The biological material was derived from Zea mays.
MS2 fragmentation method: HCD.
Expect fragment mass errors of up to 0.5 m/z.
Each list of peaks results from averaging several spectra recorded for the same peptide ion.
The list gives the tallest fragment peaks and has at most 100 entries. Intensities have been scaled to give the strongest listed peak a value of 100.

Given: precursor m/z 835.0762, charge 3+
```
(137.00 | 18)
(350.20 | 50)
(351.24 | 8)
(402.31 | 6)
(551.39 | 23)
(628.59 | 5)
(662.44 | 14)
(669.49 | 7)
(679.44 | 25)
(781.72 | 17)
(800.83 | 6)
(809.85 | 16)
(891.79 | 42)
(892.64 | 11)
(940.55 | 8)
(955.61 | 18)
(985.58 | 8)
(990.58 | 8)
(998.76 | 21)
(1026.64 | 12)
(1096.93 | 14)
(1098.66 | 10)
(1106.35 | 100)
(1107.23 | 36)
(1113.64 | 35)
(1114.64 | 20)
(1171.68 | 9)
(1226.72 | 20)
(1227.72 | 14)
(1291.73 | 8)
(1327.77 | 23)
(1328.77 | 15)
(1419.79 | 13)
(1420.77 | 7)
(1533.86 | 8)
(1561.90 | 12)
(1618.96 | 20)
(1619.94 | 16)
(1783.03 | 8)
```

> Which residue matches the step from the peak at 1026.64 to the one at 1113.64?
It works out to 87.00, which fits serine (S) (residue mass 87.03).

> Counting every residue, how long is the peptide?
It contains 22 residues.

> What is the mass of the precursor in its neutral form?
2502.207 Da; that is (m/z − 1.00728) times 3.

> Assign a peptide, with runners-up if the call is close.
YEGASTLYGPHTLSAYIQEFQK (secure, 99%)

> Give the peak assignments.
350.20 b3+, 351.24 b3+ 13C, 551.39 y4+, 662.44 y5-NH3+, 679.44 y5+, 781.72 y13++, 800.83 y14-H2O++, 809.85 y14++, 891.79 y15++, 955.61 y7+, 998.76 y17++, 1026.64 y8+, 1106.35 y20++, 1113.64 y9+, 1114.64 y9+ 13C, 1226.72 y10+, 1227.72 y10+ 13C, 1327.77 y11+, 1328.77 y11+ 13C, 1561.90 y13+, 1618.96 y14+, 1619.94 y14+ 13C